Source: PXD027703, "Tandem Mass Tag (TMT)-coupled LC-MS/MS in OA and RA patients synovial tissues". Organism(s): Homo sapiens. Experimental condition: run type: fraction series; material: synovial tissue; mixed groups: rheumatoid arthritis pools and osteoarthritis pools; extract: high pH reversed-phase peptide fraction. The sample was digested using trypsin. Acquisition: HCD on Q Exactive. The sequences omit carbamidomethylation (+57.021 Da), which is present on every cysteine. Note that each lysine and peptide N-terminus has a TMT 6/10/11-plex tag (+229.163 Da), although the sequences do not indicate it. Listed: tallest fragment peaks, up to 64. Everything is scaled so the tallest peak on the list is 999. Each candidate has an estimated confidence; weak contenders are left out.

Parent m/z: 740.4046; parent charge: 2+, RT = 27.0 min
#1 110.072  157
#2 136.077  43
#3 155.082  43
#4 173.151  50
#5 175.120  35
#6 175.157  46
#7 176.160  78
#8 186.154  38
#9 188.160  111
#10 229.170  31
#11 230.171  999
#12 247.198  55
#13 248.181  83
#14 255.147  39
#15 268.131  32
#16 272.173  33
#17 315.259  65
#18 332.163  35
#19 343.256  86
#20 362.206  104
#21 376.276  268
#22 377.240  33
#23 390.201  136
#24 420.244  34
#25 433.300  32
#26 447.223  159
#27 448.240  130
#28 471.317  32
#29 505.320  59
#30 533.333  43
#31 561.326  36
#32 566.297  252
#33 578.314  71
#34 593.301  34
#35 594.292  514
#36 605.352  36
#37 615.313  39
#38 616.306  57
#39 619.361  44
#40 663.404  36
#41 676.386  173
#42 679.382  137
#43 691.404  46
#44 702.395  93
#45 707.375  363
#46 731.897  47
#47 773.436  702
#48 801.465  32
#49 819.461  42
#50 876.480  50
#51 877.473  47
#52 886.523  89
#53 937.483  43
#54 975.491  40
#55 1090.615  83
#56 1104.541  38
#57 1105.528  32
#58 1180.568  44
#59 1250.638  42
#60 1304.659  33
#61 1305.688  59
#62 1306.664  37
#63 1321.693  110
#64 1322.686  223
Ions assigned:
mz,ion
376.276,y1 +K
505.320,y2 +E
619.361,y3 +N
676.386,y4 +G
773.436,y5 +P
886.523,y6 +L
1090.615,y8 +GF
390.201,b1 +C
447.223,b2 +G
594.292,b3 +F
707.375,b4 +L
975.491,b7 +PGN
1104.541,b8 +E
362.206,a1
566.297,a3
679.382,a4
731.897,prec-17^2
155.082,internal-PG
230.171,cleaved tag
Candidate: CGFLPGNEK (confidence 0.99)
PTMs: only the fixed ones | Chemical formula: C60[13C]8H108N14[15N]2O18S | Matched intensity: 62% | Source protein: Proteasome activator complex subunit 2 (PSME2, Q9UL46) | Location: 91-99 | Species: Homo sapiens | Order not fixed by the main ion series: none